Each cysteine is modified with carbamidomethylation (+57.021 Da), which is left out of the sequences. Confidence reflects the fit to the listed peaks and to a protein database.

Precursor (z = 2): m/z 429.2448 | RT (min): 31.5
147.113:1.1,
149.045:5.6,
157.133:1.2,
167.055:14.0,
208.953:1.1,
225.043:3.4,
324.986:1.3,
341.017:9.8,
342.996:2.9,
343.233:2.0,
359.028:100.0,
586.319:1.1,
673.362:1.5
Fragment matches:
157.133 → a2+
673.362 → y7+
Peptide call: AIAALGADR
Assignment confidence: low
Other candidates: none close
Measured neutral mass: 856.475 Da

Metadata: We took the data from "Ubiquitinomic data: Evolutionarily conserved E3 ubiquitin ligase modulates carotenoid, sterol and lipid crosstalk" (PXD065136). Source organism: Phaffia rhodozyma. Sample conditions: strain: CBS 6938; material: cells; time: 12 h culture; extract: K-ε-GG ubiquitin remnant peptide enrichment. The proteins were cleaved with trypsin. For these measurements the instrument was Q Exactive HF-X and fragmentation was done by HCD.